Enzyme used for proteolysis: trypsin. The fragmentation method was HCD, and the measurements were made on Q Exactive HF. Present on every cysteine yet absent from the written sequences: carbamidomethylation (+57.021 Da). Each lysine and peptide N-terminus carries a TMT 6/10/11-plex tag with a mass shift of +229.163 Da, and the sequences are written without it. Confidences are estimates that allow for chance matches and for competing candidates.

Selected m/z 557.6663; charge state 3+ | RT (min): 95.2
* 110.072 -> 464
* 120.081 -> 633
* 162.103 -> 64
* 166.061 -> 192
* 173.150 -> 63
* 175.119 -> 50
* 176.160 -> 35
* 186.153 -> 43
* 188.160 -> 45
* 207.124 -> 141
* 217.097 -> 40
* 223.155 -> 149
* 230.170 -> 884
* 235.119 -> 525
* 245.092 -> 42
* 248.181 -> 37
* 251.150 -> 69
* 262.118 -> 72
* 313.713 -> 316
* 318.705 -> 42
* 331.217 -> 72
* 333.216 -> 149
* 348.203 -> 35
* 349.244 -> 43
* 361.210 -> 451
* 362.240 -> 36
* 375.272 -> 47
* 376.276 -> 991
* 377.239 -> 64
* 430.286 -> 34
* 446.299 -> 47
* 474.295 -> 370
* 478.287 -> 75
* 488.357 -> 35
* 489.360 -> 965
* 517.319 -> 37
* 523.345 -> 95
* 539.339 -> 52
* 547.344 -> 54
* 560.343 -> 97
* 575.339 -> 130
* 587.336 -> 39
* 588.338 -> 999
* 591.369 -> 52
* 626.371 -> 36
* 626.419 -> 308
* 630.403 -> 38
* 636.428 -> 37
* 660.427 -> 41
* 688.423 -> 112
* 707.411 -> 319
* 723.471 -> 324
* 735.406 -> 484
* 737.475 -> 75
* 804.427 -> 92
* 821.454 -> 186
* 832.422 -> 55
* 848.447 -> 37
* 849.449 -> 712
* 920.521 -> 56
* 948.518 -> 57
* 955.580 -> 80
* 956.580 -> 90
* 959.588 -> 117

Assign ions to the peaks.
y1 at 376.276, y2 at 489.360, y3 at 626.419, y3^2 at 313.713, y4 at 723.471, y4^2 at 362.240, b1 at 361.210, b2 at 474.295, b3 at 588.338, b4 at 735.406, b5 at 849.449, b6 at 948.518, b5-NH3 at 832.422, a1 at 333.216, a2 at 446.299, a3 at 560.343, a4 at 707.411, a5 at 821.454, a6 at 920.521, int PH-CO at 207.124, int HI-CO at 223.155, int PH at 235.119, int HI at 251.150, int NF at 262.118, int PHI at 348.203, imm H at 110.072, imm F at 120.081, cleaved tag at 230.170

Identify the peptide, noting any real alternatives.
  MLNFNVPHIK: 99%

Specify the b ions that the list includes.
b1, b2, b3, b4, b5 and b6.